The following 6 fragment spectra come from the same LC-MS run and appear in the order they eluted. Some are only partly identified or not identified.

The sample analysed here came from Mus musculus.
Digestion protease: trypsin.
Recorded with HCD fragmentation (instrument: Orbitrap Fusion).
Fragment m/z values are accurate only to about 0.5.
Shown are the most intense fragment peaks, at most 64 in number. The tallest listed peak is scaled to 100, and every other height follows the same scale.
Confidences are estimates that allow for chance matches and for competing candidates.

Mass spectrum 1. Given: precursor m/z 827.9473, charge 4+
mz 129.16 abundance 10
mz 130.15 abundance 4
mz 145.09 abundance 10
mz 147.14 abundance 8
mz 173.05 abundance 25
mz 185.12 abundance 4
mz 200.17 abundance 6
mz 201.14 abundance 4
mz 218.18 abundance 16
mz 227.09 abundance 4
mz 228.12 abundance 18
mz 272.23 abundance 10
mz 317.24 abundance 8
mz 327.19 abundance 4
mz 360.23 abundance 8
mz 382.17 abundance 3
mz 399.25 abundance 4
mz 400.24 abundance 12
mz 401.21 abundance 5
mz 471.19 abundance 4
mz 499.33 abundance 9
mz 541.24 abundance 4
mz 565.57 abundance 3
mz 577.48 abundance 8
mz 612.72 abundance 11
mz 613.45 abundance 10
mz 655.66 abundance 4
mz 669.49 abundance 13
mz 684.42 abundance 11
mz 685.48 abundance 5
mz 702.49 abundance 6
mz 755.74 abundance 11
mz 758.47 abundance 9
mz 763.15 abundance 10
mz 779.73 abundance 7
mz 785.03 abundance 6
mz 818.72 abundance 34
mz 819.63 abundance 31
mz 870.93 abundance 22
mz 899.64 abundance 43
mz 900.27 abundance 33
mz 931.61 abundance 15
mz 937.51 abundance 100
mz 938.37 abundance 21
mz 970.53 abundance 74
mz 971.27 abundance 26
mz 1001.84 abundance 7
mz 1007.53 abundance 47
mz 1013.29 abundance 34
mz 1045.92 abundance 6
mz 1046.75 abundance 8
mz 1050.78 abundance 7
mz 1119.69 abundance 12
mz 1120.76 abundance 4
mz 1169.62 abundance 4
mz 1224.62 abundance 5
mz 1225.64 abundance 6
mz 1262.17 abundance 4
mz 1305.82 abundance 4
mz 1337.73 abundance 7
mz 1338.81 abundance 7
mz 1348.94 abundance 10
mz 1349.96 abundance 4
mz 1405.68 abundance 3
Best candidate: TAVQVLSSGEVHDIVSQKGQ[+0.9840]DVQTVNIDGRK (25%); or TAVQVLSSGEVHDIVSQKGQDVQ[+0.9840]TVNIDGRK (25%); or TAVQVLSSGEVHDIVSQ[+0.9840]KGQDVQTVNIDGRK (25%); or TAVQVLSSGEVHDIVSQKGQDVQTVNIDGRK with an M+1 precursor (15%)
Peak identities (top candidate):
* 147.14 = y1
* 360.23 = y3
* 702.49 = y6
* 565.57 = y10++
* 1119.69 = y20++
* 1262.17 = y23++
* 870.93 = y24+++
* 900.27 = y25+++
* 1405.68 = y26++
* 970.53 = y27+++
* 1013.29 = y28+++
* 173.05 = b2
* 272.23 = b3
* 400.24 = b4
* 499.33 = b5
* 129.16 = y1-H2O
* 684.42 = y6-H2O
* 1224.62 = y22-H2O++
* 382.17 = b4-H2O
* 145.09 = a2
* 758.47 = a8
* 401.21 = b4 M+1

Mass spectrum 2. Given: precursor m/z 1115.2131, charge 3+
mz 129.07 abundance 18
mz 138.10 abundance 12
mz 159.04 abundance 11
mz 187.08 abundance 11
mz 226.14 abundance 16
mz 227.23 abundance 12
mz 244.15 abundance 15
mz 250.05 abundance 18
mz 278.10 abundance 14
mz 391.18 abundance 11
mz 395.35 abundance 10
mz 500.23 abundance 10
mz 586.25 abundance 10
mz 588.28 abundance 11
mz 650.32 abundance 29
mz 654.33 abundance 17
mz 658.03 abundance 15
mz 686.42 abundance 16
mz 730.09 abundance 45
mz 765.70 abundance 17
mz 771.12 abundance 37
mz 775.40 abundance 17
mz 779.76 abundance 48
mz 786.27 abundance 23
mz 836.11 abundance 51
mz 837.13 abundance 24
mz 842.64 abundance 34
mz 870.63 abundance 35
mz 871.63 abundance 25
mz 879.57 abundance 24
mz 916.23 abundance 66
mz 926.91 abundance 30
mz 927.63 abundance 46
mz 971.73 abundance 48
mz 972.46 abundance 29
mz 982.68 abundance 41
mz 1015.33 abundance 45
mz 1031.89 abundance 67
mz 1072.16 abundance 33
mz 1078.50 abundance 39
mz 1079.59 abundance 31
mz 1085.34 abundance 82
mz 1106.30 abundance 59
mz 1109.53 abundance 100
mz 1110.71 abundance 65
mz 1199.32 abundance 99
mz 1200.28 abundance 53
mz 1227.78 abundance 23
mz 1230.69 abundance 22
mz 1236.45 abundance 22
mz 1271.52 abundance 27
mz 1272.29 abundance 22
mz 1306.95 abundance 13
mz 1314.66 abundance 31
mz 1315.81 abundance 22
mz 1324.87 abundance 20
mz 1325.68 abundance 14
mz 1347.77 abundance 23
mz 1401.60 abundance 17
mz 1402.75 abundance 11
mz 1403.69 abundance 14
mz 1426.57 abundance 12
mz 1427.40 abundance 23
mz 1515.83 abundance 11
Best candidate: SGSFRDPTDDVHGSVLSLASSASSTYSSQIRK with an M+1 precursor (90%)
Explained intensity: 31%
Backbone bonds with an ion: 9 of 31
Protein match: Neuron navigator 1 (Nav1, A0A087WSM9)
Peak identities:
* 982.68 = y8
* 1227.78 = y11
* 1401.60 = y13
* 650.32 = b6
* 1078.50 = b10
* 686.42 = b13++
* 779.76 = b15++
* 836.11 = b16++
* 879.57 = b17++
* 971.73 = b19++
* 129.07 = y1-H2O
* 870.63 = b17-H2O++
* 926.91 = b18-H2O++
* 730.09 = b14++ or b22+++
* 1015.33 = y20++ or b20++
* 1314.66 = y12 or b12
* 1079.59 = b10 M+1
* 1402.75 = y13 M+1

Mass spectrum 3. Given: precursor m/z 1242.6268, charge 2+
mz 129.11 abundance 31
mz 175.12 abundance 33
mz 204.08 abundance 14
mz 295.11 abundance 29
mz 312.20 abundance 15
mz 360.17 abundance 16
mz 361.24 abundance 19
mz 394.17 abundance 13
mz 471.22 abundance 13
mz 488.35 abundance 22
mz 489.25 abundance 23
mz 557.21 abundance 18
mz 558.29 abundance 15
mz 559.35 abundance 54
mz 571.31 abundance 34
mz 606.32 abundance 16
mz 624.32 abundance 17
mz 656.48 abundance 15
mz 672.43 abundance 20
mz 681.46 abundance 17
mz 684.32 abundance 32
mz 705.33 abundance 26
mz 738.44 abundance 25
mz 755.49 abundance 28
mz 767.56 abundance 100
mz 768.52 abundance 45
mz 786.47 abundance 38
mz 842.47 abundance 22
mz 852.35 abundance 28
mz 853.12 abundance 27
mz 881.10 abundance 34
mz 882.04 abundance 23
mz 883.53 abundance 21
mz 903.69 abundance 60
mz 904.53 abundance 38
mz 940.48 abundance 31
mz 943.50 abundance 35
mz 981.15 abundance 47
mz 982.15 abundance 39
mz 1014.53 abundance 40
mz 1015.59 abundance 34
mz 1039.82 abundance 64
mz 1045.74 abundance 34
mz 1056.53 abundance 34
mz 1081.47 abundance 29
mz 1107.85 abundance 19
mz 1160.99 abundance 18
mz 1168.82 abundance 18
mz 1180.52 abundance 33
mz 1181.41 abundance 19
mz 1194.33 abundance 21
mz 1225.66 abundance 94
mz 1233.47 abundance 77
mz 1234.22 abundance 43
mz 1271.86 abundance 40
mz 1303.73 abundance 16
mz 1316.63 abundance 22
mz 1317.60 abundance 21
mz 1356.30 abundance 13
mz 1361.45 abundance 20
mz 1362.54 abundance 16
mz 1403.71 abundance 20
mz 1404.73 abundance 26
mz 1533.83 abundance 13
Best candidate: FFVETVGHYSLFLTHSEKGER with an M+1 precursor (99%)
Explained intensity: 30%
Backbone bonds with an ion: 15 of 20
Protein match: DENN domain-containing protein 2B (Dennd2b, Q924W7)
Peak identities:
* 175.12 = y1
* 361.24 = y3
* 489.25 = y4
* 842.47 = y7
* 943.50 = y8
* 1056.53 = y9
* 1316.63 = y11
* 1403.71 = y12
* 852.35 = y14++
* 881.10 = y15++
* 981.15 = y17++
* 1045.74 = y18++
* 1168.82 = y20++
* 295.11 = b2
* 394.17 = b3
* 624.32 = b5
* 471.22 = y4-H2O
* 606.32 = b5-H2O
* 705.33 = y6 or b6-H2O
* 1233.47 = prec-H2O++
* 1317.60 = y11 M+1

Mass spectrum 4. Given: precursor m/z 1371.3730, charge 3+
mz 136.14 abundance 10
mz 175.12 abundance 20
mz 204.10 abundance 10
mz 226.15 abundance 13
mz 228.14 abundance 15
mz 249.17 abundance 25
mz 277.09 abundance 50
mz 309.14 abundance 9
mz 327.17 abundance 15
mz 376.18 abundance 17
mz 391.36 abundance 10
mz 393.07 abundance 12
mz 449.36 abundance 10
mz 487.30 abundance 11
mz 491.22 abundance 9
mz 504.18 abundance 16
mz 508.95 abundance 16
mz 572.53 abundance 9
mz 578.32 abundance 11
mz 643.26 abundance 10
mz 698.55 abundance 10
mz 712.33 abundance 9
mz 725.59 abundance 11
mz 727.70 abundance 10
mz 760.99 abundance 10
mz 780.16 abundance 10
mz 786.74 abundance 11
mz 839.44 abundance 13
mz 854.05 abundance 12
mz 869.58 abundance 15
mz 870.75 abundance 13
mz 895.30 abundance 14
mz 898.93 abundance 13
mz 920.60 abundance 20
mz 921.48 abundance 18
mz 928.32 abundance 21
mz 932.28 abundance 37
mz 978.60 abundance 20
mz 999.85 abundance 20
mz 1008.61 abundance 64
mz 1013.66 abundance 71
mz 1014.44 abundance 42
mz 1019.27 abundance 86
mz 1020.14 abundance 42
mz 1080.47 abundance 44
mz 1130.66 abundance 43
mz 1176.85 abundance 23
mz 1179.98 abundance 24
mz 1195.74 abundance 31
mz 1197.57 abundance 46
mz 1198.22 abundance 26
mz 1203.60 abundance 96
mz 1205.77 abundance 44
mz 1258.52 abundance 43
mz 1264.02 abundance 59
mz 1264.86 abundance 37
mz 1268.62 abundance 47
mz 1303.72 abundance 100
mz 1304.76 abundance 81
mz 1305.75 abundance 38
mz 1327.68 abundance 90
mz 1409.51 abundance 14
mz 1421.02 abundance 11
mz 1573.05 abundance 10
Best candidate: IYVQPQTPQSQMALPSSEKQPASQVEQPIITQGSSVTK with an M+1 precursor (85%)
Explained intensity: 27%
Backbone bonds with an ion: 11 of 37
Protein match: BRCA2-interacting transcriptional repressor EMSY (Emsy, Q8BMB0)
Peak identities:
* 578.32 = y6
* 920.60 = y9
* 1130.66 = y11
* 1258.52 = y12
* 999.85 = y19++
* 1264.02 = y24++
* 1421.02 = y27++
* 1203.60 = y34+++
* 277.09 = b2
* 376.18 = b3
* 1205.77 = b22++
* 487.30 = b4-NH3
* 712.33 = b6-NH3
* 249.17 = a2
* 504.18 = b4 or y5-NH3
* 136.14 = imm. Y

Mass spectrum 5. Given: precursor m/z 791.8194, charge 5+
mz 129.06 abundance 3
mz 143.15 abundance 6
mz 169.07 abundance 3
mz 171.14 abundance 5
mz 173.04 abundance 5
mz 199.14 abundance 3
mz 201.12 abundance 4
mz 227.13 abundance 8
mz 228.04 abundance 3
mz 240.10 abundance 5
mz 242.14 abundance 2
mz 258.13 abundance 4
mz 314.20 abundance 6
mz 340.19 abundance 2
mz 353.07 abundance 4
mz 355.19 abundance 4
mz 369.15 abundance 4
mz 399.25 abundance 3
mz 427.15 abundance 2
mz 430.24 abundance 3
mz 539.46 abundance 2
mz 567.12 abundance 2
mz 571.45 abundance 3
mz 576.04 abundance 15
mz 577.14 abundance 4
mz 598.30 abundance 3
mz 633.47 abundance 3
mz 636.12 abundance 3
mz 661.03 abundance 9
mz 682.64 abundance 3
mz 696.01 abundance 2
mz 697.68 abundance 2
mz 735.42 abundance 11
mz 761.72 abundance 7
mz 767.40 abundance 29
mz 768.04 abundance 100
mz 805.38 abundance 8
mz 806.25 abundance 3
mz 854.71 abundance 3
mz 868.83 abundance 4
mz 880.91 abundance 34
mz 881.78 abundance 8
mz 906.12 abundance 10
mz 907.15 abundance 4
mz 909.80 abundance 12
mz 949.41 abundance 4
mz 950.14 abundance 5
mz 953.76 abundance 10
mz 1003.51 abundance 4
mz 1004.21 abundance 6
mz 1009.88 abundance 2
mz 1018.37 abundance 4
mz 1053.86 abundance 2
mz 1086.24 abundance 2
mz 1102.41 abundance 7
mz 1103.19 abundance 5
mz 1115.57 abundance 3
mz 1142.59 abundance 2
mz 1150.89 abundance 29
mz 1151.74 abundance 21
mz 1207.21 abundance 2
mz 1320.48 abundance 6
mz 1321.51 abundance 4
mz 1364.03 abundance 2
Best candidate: AVSLFSLNDPALSPEIPPAHSPVHSHLSLERGPQTPR with an M+1 precursor (90%)
Explained intensity: 36%
Backbone bonds with an ion: 11 of 36
Protein match: Signal-induced proliferation-associated 1-like protein 3 (Sipa1l3, G3X9J0)
Peak identities:
* 598.30 = y5
* 696.01 = y12++
* 906.12 = y16++
* 735.42 = y20+++
* 1150.89 = y21++
* 767.40 = y21+++
* 805.38 = y22+++
* 1320.48 = y24++
* 880.91 = y24+++
* 909.80 = y25+++
* 171.14 = b2
* 258.13 = b3
* 1115.57 = b11
* 355.19 = y3-H2O
* 240.10 = b3-H2O
* 143.15 = a2

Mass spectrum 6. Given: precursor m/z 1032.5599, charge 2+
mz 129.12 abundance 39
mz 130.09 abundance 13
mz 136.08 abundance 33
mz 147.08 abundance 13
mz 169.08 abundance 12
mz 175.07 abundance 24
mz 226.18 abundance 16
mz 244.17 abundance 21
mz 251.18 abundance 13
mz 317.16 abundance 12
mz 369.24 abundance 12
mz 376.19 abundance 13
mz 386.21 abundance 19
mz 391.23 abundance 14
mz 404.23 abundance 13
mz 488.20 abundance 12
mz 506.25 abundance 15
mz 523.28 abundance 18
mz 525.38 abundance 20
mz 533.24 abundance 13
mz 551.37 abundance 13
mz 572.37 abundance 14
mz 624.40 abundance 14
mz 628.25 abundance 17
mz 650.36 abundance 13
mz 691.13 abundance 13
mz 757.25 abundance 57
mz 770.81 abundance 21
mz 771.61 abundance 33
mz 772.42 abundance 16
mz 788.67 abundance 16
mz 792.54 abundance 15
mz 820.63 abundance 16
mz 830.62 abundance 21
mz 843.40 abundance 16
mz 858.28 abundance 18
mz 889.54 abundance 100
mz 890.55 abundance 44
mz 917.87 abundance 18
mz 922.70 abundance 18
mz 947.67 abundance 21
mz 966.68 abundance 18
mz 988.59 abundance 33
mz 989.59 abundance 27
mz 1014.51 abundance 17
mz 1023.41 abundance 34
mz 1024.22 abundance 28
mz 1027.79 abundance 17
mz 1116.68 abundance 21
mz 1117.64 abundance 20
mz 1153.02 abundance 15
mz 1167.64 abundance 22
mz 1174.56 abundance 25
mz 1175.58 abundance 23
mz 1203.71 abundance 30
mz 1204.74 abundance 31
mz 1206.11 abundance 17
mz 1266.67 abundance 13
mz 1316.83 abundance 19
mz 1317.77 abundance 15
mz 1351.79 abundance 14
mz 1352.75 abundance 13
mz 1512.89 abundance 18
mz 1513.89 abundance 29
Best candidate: MANSFPVLSKVPGYGLQVR with an M+1 precursor (99%)
Explained intensity: 47%
Backbone bonds with an ion: 11 of 18
Protein match: Pre-mRNA-splicing factor CWC25 homolog (Cwc25, Q9DBF7)
Peak identities:
* 572.37 = y5
* 792.54 = y7
* 889.54 = y8
* 988.59 = y9
* 1116.68 = y10
* 1203.71 = y11
* 1316.83 = y12
* 1512.89 = y14
* 757.25 = y14++
* 830.62 = y15++
* 966.68 = y18++
* 317.16 = b3
* 404.23 = b4
* 551.37 = b5
* 1174.56 = b11
* 386.21 = b4-H2O
* 533.24 = b5-H2O
* 843.40 = b8-NH3
* 376.19 = a4
* 523.28 = a5
* 175.07 = a2 or y1
* 1023.41 = prec-H2O++
* 136.08 = imm. Y
* 890.55 = y8 M+1
* 1317.77 = y12 M+1